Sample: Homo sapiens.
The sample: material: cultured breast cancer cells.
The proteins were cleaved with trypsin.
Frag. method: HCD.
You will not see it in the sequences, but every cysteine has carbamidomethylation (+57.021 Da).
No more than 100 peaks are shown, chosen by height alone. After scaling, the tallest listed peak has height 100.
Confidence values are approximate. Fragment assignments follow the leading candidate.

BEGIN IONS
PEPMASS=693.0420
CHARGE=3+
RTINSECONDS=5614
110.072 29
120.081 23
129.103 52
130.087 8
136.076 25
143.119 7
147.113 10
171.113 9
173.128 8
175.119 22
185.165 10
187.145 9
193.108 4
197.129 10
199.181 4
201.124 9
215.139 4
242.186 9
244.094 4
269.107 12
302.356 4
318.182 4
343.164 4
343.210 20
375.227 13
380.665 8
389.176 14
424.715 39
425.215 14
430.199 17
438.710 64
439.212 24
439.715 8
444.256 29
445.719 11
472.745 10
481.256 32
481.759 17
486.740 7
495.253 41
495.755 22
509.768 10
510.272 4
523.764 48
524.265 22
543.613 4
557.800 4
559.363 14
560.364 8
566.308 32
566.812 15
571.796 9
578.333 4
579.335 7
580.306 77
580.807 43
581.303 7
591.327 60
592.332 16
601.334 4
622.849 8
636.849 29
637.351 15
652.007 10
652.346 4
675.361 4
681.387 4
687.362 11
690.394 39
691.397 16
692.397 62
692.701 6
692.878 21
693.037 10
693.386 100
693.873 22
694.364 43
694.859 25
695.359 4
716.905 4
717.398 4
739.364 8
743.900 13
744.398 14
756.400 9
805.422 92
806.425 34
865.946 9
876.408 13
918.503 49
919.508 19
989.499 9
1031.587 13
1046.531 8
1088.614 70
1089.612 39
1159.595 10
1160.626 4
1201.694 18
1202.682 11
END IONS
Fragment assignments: [(805.422, "y7+"), (580.306, "b10++"), (1088.614, "y10+"), (438.710, "b7++"), (591.327, "y5+"), (918.503, "y8+"), (523.764, "b9++"), (580.807, "b10++ isotope"), (495.253, "b8++"), (1089.612, "y10+ isotope"), (690.394, "y6+"), (806.425, "y7+ isotope"), (444.256, "y4+"), (636.849, "b11++"), (110.072, "imm(H)"), (439.212, "b7++ isotope"), (120.081, "imm(F)"), (524.265, "b9++ isotope"), (175.119, "y1+"), (495.755, "b8++ isotope"), (343.210, "y3+"), (919.508, "y8+ isotope"), (1201.694, "y11+"), (430.199, "b7-NH3++"), (592.332, "y5+ isotope"), (691.397, "y6+ isotope"), (637.351, "b11++ isotope"), (744.398, "b13++ isotope"), (389.176, "b6++"), (1031.587, "y9+"), (743.900, "b13++"), (876.408, "b7+"), (269.107, "b2+"), (687.362, "precursor-NH3+++"), (693.037, "precursor+++"), (1159.595, "b10+"), (571.796, "b10-NH3++"), (171.113, "IG internal"), (989.499, "b8+"), (439.715, "b7++ 2nd isotope"), (380.665, "b6-NH3++"), (1046.531, "b9+"), (486.740, "b8-NH3++"), (581.303, "b10++ 2nd isotope"), (143.119, "IG-CO internal"), (343.164, "ENV internal"), (244.094, "EN internal")]
Candidates:
- HMKHENVIGLLDVFTPAR (probable, 90%)
Elemental formula: C93H149N27O25S | Theoretical neutral mass: 2076.0939 Da | Precursor error: +5.0 ppm | Bonds covered: 12 of 17 | Species: Homo sapiens | Neutral mass: 2076.104 Da | Residues the ladder does not order: H1-M2, K3-N6, P16-A17